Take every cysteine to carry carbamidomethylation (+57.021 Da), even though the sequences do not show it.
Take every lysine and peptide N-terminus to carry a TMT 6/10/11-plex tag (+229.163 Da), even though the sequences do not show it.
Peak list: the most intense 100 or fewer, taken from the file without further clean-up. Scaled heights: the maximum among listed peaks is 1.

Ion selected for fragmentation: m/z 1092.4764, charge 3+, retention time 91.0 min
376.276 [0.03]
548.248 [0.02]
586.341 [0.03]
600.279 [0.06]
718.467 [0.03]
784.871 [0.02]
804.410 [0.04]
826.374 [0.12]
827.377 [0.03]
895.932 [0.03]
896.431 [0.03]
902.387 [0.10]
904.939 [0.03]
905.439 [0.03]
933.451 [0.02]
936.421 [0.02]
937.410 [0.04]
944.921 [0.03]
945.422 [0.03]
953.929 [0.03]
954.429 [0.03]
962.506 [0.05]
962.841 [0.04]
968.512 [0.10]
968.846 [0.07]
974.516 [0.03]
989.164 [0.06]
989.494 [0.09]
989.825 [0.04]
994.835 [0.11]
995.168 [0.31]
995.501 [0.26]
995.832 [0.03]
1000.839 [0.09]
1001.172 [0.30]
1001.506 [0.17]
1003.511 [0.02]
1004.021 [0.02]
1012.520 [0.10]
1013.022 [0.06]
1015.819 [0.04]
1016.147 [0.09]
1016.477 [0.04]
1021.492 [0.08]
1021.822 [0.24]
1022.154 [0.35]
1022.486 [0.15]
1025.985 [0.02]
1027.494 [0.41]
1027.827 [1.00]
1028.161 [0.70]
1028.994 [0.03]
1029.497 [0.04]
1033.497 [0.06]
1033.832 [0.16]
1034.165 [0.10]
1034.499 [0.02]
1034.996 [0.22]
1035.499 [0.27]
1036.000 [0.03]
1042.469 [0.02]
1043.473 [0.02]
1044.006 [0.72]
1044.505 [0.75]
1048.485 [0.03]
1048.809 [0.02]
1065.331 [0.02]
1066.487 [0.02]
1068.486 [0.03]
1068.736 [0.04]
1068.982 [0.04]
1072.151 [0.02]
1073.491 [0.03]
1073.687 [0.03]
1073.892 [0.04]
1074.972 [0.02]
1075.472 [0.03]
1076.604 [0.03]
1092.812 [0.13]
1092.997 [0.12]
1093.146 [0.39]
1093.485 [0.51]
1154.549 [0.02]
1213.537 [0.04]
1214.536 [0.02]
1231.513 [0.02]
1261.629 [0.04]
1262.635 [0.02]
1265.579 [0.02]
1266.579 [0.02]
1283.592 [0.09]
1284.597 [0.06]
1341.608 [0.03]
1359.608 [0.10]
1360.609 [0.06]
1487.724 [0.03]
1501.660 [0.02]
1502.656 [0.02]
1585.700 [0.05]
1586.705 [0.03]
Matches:
  NNNRSFS[Phospho]NRS[Phospho]VAT[Phospho]CES[Phospho]AIQLTK 30%
  NNNRS[Phospho]FSNRS[Phospho]VAT[Phospho]CES[Phospho]AIQLTK 25%
  NNNRS[Phospho]FS[Phospho]NRSVAT[Phospho]CES[Phospho]AIQLTK 25%
  NNNRS[Phospho]FS[Phospho]NRS[Phospho]VATCES[Phospho]AIQLTK 5%
The peaks do not settle the modification site.
Neutral mass: 3274.407 Da
Explained peaks, assuming the first: 376.276 [y1]; 718.467 [y4]; 962.506 [b6]

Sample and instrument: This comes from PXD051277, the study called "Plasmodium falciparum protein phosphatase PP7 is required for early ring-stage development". The origin of the sample is Plasmodium falciparum 3D7. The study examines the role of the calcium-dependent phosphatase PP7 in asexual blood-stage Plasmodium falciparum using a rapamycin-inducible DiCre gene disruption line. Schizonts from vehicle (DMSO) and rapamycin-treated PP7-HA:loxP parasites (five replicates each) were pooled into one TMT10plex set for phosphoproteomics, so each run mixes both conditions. Sample details: strain: 3D7 DiCre PP7-HA:loxP; material: schizonts (saponin-lysed parasite pellet); medium: RPMI 1640 with Albumax II in human erythrocytes; extract: SMOAC phosphopeptide enrichment, basic reversed-phase fractionation; tmt channels: vehicle (DMSO) vs rapamycin-induced PP7 disruption, 5 each; fraction: fraction 4. Digestion: trypsin. Precursors were fragmented using CID; instrument: Orbitrap Eclipse.